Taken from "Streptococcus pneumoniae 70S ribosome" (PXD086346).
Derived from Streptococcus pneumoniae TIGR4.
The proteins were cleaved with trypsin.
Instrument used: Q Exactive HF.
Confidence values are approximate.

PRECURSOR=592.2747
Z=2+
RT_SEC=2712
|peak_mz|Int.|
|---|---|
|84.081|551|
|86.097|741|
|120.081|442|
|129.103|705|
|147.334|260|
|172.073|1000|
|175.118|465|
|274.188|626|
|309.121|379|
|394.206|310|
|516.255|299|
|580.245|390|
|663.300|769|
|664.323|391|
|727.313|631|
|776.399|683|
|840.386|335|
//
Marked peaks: L/I immonium = 86.097 | F immonium = 120.081 | b2 = 172.073 | y1 = 175.118 | y4 = 580.245 | y5 = 727.313 | y6-64 = 776.399 | y6 = 840.386
Best hit: GNATLFEM(+15.99)ER (firm)
Modifications: oxidation on M8; Chemical formula: C49H78N14O18S; Monoisotopic mass: 1182.5339 Da; Explained intensity: 52%; Cleavages seen: 5 of 9; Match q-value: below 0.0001; Protein: ABC transporter, ATP-binding/permease protein (SP_2075, A0A0H2USC5); Location: 427-436; Taxon: Streptococcus pneumoniae; Residues the ladder does not order: G1-N2, A3-T4, E7-E9